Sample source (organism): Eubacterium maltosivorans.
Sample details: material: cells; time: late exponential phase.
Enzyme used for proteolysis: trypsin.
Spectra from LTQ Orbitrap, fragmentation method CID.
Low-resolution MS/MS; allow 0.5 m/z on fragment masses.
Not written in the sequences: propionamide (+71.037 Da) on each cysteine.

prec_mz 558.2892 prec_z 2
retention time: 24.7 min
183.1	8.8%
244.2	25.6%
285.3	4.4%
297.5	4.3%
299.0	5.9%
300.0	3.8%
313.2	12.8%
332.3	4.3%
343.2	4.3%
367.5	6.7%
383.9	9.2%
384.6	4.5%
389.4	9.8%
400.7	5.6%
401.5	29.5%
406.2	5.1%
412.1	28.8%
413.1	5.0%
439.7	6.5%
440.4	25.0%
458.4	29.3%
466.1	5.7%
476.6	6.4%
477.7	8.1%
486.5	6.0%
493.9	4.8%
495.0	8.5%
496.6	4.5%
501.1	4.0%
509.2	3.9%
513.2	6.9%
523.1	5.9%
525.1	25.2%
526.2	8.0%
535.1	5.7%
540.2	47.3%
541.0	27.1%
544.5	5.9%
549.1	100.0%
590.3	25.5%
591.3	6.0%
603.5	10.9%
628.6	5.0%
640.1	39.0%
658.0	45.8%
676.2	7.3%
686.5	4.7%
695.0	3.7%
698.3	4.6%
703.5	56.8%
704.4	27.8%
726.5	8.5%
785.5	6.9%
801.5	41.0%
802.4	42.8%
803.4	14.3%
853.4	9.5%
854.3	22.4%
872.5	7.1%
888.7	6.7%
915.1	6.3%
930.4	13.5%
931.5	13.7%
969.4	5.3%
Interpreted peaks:
244.2	y2
343.2	y3
440.4	y4
603.5	y5
704.4	y6
801.5	y7
401.5	y7^2
458.4	y8^2
493.9	y9^2
412.1	b4
513.2	b5
676.2	b6
872.5	b8
686.5	y6-18
183.1	b2-18
549.1	parent-18^2
413.1	b4+i
Potential peptides: {"EANPTYPVPK": "99%"}
Chemical formula: C51H78N12O16 | Precursor mass error: -1.8 ppm | Matched intensity: 38% | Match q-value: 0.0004 | Protein: Alcohol dehydrogenase (CPZ25_001295, A0A4P9C3V7) | Residues: 375-384 | Taxon: Eubacterium maltosivorans | Observed mass: 1114.564 Da